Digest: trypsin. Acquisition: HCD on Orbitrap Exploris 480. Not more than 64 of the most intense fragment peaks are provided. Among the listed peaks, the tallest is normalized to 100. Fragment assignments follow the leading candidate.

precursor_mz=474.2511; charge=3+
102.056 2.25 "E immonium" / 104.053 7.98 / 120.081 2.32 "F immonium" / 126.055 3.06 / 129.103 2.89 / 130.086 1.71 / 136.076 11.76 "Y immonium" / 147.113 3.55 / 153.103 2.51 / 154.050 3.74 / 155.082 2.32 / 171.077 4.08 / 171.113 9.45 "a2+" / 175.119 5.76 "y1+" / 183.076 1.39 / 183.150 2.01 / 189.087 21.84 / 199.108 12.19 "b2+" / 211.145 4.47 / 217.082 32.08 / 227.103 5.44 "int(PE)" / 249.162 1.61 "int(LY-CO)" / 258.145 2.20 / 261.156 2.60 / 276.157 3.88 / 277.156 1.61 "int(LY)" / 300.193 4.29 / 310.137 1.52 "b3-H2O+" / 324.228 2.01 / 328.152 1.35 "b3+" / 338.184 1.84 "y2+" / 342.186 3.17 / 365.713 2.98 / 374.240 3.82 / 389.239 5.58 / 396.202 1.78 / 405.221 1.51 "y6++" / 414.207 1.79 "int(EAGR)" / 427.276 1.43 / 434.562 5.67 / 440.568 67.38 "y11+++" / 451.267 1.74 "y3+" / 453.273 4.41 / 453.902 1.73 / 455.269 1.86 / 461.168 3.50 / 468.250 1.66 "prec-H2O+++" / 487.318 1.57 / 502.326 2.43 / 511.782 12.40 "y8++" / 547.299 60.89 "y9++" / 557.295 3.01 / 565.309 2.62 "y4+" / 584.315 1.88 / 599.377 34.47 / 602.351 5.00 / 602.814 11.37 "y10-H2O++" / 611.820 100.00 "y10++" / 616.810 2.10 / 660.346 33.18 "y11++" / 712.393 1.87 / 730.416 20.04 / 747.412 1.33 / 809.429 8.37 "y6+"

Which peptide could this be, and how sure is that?
TPEAGRPFNLYR
Confidence in the match: 99%
Probably mixed in: SEMPLIEK [z=2] - 147.113 [y1+] | 217.082 [b2+] | 276.157 [y2+] | 389.239 [y3+] | 502.326 [y4+] | 599.377 [y5+] | 730.416 [y6+]